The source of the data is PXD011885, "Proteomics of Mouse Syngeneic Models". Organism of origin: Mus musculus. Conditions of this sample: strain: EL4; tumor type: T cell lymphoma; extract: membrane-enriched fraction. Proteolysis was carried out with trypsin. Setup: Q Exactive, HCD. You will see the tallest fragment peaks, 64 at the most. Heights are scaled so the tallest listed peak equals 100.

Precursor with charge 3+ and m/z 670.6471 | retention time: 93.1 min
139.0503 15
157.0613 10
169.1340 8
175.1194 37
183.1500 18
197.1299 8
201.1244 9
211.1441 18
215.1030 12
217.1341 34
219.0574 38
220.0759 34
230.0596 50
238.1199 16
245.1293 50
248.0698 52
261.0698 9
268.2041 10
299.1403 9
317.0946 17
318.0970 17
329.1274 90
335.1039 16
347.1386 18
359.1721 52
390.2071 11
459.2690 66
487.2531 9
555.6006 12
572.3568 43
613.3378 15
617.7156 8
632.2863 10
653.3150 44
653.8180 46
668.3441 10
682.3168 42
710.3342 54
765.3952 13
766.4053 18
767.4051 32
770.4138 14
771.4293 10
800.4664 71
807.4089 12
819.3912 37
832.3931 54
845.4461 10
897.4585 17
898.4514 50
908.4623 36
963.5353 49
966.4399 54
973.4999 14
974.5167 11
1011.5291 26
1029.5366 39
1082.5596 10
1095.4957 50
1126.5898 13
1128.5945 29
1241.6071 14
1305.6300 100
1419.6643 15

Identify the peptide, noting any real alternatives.
C(cam)SVPFNPIEFHYENTR
Reliability: confident, 99%
Close rivals: none found

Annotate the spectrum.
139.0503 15 ?
157.0613 10 ?
169.1340 8 ?
175.1194 37 y1
183.1500 18 ?
197.1299 8 ?
201.1244 9 ?
211.1441 18 ?
215.1030 12 ?
217.1341 34 ?
219.0574 38 ?
220.0759 34 a2
230.0596 50 b2-H2O
238.1199 16 ?
245.1293 50 ?
248.0698 52 b2
261.0698 9 ?
268.2041 10 ?
299.1403 9 ?
317.0946 17 ?
318.0970 17 ?
329.1274 90 b3-H2O
335.1039 16 ?
347.1386 18 b3
359.1721 52 PFN internal
390.2071 11 y3
459.2690 66 ?
487.2531 9 PIEF internal
555.6006 12 ?
572.3568 43 ?
613.3378 15 ?
617.7156 8 ?
632.2863 10 ?
653.3150 44 y10 2+
653.8180 46 y10 2+ isotope
668.3441 10 ?
682.3168 42 y5
710.3342 54 y11 2+
765.3952 13 ?
766.4053 18 ?
767.4051 32 ?
770.4138 14 ?
771.4293 10 ?
800.4664 71 ?
807.4089 12 ?
819.3912 37 ?
832.3931 54 y13 2+
845.4461 10 ?
897.4585 17 ?
898.4514 50 ?
908.4623 36 ?
963.5353 49 ?
966.4399 54 y7
973.4999 14 ?
974.5167 11 ?
1011.5291 26 ?
1029.5366 39 ?
1082.5596 10 ?
1095.4957 50 y8
1126.5898 13 ?
1128.5945 29 ?
1241.6071 14 ?
1305.6300 100 y10
1419.6643 15 y11

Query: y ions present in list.
y1, y3, y5, y7, y8, y10, y11 and y13.

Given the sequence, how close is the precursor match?
Theory gives m/z 670.6440; the error is then +4.6 ppm.

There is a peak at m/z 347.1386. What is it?
m/z 347.1386 is identified as b3, representing the first 3 residues (CSV), charge 1+.